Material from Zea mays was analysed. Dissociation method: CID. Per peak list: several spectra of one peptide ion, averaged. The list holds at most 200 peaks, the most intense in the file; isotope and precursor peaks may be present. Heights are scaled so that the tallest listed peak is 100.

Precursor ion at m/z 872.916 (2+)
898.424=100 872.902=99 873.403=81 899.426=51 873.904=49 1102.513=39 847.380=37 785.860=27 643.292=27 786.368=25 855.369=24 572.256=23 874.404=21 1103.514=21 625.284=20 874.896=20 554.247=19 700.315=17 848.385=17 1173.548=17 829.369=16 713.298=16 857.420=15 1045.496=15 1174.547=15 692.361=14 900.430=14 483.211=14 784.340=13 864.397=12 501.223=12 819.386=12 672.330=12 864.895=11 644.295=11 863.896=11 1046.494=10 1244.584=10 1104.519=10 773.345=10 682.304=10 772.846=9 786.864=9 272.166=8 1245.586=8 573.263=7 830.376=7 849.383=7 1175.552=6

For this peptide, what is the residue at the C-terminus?
Arginine [R].

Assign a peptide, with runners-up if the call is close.
SIDGGAAAGFPEGSANAPR (high)

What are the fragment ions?
y2+ = 272.166, b6-H2O+ = 483.211, b6+ = 501.223, b7-H2O+ = 554.247, b7+ = 572.256, b7+ iso1 = 573.263, b8-H2O+ = 625.284, b8+ = 643.292, b8+ iso1 = 644.295, y7+ = 672.330, b9-H2O+ = 682.304, b9+ = 700.315, y17++ = 772.846, y17++ iso1 = 773.345, y8-NH3+ = 784.340, a10+ = 819.386, b10+ = 847.380, b10+ iso1 = 848.385, b10+ iso2 = 849.383, precursor-H2O++ = 863.896, precursor-NH3++ = 864.397, precursor-NH3++ iso1 = 864.895, precursor++ = 872.902, precursor++ iso1 = 873.403, precursor++ iso2 = 873.904, precursor++ iso3 = 874.404, y9+ = 898.424, y9+ iso1 = 899.426, y9+ iso2 = 900.430, y10+ = 1045.496, y10+ iso1 = 1046.494, y11+ = 1102.513, y11+ iso1 = 1103.514, y11+ iso2 = 1104.519, y12+ = 1173.548, y12+ iso1 = 1174.547, y12+ iso2 = 1175.552, y13+ = 1244.584, y13+ iso1 = 1245.586

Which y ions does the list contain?
y2, y7, y9, y10, y11, y12, y13 and y17.

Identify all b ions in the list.
b6, b7, b8, b9 and b10.

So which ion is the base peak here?
m/z 898.424 is due to y9+, that is, the last 9 residues (PEGSANAPR), charge 1+.